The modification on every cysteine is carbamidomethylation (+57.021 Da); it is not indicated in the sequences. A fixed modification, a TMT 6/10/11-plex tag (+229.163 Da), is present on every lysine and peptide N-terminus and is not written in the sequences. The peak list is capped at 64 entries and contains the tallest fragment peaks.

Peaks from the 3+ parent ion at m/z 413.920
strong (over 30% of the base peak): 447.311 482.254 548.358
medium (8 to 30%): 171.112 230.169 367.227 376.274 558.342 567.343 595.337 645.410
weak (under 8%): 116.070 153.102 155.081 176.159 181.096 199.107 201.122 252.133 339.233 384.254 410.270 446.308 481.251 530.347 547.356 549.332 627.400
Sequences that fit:
1) HDIPTAK (confidence 0.99)
Molecular formula: C50[13C]8H96N12[15N]2O15
Calculated mass: 1238.7389 Da
Bond coverage: 6 of 6
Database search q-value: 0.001
From protein: Trifunctional purine biosynthetic protein adenosine-3 (NEMVEDRAFT_v1g114087, A7SD96)
Residues whose order the peaks leave open: none
What each peak is: 171.112 -> int PT-CO; 181.096 -> int PT-H2O; 199.107 -> int PT; 230.169 -> cleaved tag; 339.233 -> a1; 367.227 -> b1; 376.274 -> y1; 447.311 -> y2; 482.254 -> b2; 530.347 -> y3-H2O; 548.358 -> y3; 567.343 -> a3; 595.337 -> b3; 627.400 -> y4-H2O; 645.410 -> y4

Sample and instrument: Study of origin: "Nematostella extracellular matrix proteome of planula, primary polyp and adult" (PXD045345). The sample derives from Nematostella vectensis. Recorded for this sample: material: decellularized mesoglea (extracellular matrix). The protein sample was treated with trypsin for digestion. For these measurements the instrument was Q Exactive.